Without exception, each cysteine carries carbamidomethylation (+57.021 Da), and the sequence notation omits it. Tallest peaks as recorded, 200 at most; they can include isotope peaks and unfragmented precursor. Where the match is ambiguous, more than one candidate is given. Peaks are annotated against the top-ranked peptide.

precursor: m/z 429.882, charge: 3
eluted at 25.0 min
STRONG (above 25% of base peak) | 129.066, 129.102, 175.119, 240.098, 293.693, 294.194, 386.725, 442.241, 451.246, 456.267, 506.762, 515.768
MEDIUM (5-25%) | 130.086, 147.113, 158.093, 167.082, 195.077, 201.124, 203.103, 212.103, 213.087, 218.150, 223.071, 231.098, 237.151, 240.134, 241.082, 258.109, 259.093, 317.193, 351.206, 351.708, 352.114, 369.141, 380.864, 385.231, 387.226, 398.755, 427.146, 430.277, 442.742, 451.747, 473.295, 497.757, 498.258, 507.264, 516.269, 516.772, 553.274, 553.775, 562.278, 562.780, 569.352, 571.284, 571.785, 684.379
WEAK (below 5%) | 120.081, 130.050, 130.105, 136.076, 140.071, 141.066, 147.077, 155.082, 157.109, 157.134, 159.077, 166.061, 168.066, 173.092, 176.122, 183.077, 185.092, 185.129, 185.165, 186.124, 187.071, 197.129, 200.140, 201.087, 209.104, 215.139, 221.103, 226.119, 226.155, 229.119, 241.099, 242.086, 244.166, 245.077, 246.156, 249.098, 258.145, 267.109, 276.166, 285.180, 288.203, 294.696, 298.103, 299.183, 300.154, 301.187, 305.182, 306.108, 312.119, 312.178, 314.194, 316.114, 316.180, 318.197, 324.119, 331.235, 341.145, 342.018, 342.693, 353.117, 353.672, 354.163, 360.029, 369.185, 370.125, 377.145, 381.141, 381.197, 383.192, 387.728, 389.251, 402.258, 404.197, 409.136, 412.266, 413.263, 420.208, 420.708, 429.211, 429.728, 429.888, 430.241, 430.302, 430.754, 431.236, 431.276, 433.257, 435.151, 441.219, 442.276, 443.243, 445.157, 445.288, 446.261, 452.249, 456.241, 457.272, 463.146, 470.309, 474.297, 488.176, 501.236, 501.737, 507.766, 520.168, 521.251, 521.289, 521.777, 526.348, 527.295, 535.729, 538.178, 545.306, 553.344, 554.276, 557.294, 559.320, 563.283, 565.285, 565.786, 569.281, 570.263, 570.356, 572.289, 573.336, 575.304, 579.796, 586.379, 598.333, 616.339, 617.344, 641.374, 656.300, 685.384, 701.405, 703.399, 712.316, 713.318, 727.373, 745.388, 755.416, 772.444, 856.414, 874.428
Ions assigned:
| m/z | ion |
|---|---|
| 175.119 | y1 +R |
| 402.258 | y3 +AR |
| 473.295 | y4 +A |
| 237.151 | y4++ |
| 586.379 | y5 +I |
| 293.693 | y5++ |
| 701.405 | y6 +D |
| 351.206 | y6++ |
| 772.444 | y7 +A |
| 386.725 | y7++ |
| 451.246 | y8++ +E |
| 515.768 | y9++ +E |
| 579.796 | y10++ +Q |
| 258.109 | b2 +EQ |
| 157.109 | y1-H2O |
| 158.093 | y1-NH3 |
| 314.194 | y2-NH3 |
| 385.231 | y3-NH3 |
| 456.267 | y4-NH3 |
| 569.352 | y5-NH3 |
| 285.180 | y5-NH3++ |
| 684.379 | y6-NH3 |
| 342.693 | y6-NH3++ |
| 755.416 | y7-NH3 |
| 442.241 | y8-H2O++ |
| 506.762 | y9-H2O++ |
| 571.284 | y10-NH3++ |
| 240.098 | b2-H2O |
| 241.082 | b2-NH3 |
| 369.141 | b3-H2O |
| 370.125 | b3-NH3 |
| 157.134 | int IA-CO |
| 159.077 | int AD-CO |
| 173.092 | int EA-CO |
| 183.077 | int EA-H2O |
| 185.129 | int IA |
| 187.071 | int AD |
| 201.087 | int EA |
| 201.124 | int DI-CO |
| 229.119 | int DI |
| 231.098 | int EE-CO |
| 259.093 | int EE |
| 298.103 | int EAD-H2O |
| 299.183 | int AAR |
| 300.154 | int ADI |
| 316.114 | int EAD |
| 412.266 | int IAAR |
| 445.157 | int EEAD |
| 176.122 | y1 iso1 |
| 241.099 | b2-H2O iso1 |
| 242.086 | b2-NH3 iso1 |
| 294.194 | y5++ iso1 |
| 294.696 | y5++ iso2 |
| 351.708 | y6++ iso1 |
| 387.226 | y7++ iso1 |
| 387.728 | y7++ iso2 |
| 442.742 | y8-H2O++ iso1 |
| 443.243 | y8-H2O++ iso2 |
| 451.747 | y8++ iso1 |
| 452.249 | y8++ iso2 |
| 457.272 | y4-NH3 iso1 |
| 474.297 | y4 iso1 |
| 507.264 | y9-H2O++ iso1 |
| 507.766 | y9-H2O++ iso2 |
| 516.269 | y9++ iso1 |
| 516.772 | y9++ iso2 |
| 570.356 | y5-NH3 iso1 |
| 571.785 | y10-NH3++ iso1 |
| 572.289 | y10-NH3++ iso2 |
| 685.384 | y6-NH3 iso1 |
Proposed sequence: EQEEADIAARR (99%)
PTMs: none | Molecular formula: C51H86N18O21 | Matched intensity: 58% | Bonds covered: 9 of 10 | Taxon: Homo sapiens | Neutral mass: 1286.624 Da

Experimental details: Biological source: Homo sapiens. Sample conditions: clinical group: histologically normal; time: fetal; material: liver; extract: basic reversed-phase peptide fractionation; method: basic reversed-phase fractionation, LTQ Orbitrap Elite; fraction: 21. The proteins underwent trypsin digestion. These are HCD spectra.